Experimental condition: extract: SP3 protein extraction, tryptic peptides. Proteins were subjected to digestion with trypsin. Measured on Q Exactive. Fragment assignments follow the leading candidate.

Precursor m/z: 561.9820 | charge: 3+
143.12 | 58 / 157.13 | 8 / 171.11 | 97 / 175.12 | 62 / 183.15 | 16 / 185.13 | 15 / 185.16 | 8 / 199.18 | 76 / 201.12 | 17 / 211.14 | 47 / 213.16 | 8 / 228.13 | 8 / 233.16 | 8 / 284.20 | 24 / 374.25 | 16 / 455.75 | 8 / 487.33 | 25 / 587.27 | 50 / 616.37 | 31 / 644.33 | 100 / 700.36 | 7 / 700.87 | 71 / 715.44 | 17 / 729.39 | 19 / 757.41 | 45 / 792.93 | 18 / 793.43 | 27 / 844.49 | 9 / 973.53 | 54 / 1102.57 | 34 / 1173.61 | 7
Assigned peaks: 175.12: y1, 374.25: y3, 487.33: y4, 616.37: y5, 715.44: y6, 844.49: y7, 973.53: y8, 1102.57: y9, 1173.61: y10, 644.33: y11²⁺, 700.87: y12²⁺, 757.41: y13²⁺, 792.93: y14²⁺, 171.11: b2, 284.20: b3, 143.12: a2, 157.13: int(AL-CO), 185.13: int(AL), 228.13: int(LN), 793.43: y14²⁺ iso1
Best match: VALLNAEEEVELAKR - almost certain
Mods: none | Chemical formula: C73H126N20O25 | Explained intensity: 73% | Bonds covered: 13 of 14 | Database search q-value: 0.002 | Residues the ladder does not order: A13-K14